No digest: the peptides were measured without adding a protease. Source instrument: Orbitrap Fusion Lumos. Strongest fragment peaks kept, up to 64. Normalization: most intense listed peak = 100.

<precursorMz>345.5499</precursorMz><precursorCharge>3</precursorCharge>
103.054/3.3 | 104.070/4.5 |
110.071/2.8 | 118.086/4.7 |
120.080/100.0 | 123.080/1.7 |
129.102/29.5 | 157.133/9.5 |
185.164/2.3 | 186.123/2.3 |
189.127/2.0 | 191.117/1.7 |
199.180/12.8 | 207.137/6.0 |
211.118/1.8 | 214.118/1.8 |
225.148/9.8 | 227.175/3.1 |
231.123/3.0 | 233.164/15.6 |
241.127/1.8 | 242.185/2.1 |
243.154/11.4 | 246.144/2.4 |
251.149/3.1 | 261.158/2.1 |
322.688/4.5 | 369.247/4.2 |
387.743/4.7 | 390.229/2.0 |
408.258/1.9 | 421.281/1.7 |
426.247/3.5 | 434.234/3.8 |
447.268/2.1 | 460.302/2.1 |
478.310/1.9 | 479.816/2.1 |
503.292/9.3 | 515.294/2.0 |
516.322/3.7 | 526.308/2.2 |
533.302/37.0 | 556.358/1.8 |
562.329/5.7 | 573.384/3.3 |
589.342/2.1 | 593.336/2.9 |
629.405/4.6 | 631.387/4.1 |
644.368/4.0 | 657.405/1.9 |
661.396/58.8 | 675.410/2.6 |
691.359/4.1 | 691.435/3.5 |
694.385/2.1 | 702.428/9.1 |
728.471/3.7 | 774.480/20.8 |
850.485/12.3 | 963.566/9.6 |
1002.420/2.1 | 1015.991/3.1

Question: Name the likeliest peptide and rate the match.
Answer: FILKARSTV [0.99]

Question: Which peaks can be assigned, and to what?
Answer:
mz,ion
118.086,y1
533.302,y5
661.396,y6
774.480,y7
387.743,y7 2+
261.158,b2
515.294,y5-H2O
644.368,y6-NH3
322.688,y6-NH3 2+
233.164,a2
199.180,IL-CO internal
227.175,IL internal
242.185,LK internal
120.080,F immonium

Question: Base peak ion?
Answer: What appears at m/z 120.080 is F immonium, namely the immonium ion of phenylalanine.

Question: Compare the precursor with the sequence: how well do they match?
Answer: Compared with the calculated m/z (345.5501), the error amounts to -0.5 ppm.